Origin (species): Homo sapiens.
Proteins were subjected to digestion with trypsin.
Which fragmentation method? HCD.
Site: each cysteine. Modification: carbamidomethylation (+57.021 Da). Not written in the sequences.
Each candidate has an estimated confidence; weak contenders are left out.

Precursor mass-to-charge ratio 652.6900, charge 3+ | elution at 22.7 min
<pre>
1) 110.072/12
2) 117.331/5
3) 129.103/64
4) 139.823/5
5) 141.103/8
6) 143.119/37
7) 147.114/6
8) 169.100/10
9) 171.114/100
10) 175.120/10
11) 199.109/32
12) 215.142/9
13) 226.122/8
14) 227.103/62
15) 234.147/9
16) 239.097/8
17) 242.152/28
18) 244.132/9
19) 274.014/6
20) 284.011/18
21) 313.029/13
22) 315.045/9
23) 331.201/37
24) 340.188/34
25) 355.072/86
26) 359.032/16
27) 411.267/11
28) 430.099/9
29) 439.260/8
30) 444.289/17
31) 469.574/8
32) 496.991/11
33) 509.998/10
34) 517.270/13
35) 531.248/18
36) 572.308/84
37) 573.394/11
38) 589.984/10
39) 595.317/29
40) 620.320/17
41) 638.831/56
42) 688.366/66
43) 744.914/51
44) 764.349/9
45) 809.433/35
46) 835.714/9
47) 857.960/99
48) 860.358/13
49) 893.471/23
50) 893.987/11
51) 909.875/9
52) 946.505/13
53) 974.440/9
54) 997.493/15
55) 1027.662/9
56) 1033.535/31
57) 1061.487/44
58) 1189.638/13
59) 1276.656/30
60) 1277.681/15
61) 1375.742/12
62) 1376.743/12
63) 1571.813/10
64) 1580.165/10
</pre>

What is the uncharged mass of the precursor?
The expression (m/z − 1.00728) × 3 evaluates to 1955.048 Da.

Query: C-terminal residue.
That is arginine (R).

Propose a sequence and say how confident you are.
VAAPEIVSGVSGESEQKLR (confident)

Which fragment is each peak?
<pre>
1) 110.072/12 unassigned
2) 117.331/5 unassigned
3) 129.103/64 unassigned
4) 139.823/5 unassigned
5) 141.103/8 int. AP-CO
6) 143.119/37 a2
7) 147.114/6 unassigned
8) 169.100/10 int. AP
9) 171.114/100 b2
10) 175.120/10 y1
11) 199.109/32 int. PE-CO
12) 215.142/9 unassigned
13) 226.122/8 int. VSG-H2O
14) 227.103/62 int. PE
15) 234.147/9 unassigned
16) 239.097/8 unassigned
17) 242.152/28 b3
18) 244.132/9 int. VSG
19) 274.014/6 unassigned
20) 284.011/18 unassigned
21) 313.029/13 unassigned
22) 315.045/9 unassigned
23) 331.201/37 unassigned
24) 340.188/34 int. PEI
25) 355.072/86 unassigned
26) 359.032/16 unassigned
27) 411.267/11 unassigned
28) 430.099/9 unassigned
29) 439.260/8 int. PEIV
30) 444.289/17 unassigned
31) 469.574/8 unassigned
32) 496.991/11 unassigned
33) 509.998/10 unassigned
34) 517.270/13 y9^2+
35) 531.248/18 unassigned
36) 572.308/84 y16^3+
37) 573.394/11 unassigned
38) 589.984/10 unassigned
39) 595.317/29 y11^2+
40) 620.320/17 unassigned
41) 638.831/56 y12^2+
42) 688.366/66 y13^2+
43) 744.914/51 y14^2+
44) 764.349/9 unassigned
45) 809.433/35 y15^2+
46) 835.714/9 unassigned
47) 857.960/99 y16^2+
48) 860.358/13 unassigned
49) 893.471/23 y17^2+
50) 893.987/11 unassigned
51) 909.875/9 unassigned
52) 946.505/13 y8
53) 974.440/9 unassigned
54) 997.493/15 unassigned
55) 1027.662/9 unassigned
56) 1033.535/31 y9
57) 1061.487/44 unassigned
58) 1189.638/13 y11
59) 1276.656/30 y12
60) 1277.681/15 unassigned
61) 1375.742/12 y13
62) 1376.743/12 y13 13C
63) 1571.813/10 unassigned
64) 1580.165/10 unassigned
</pre>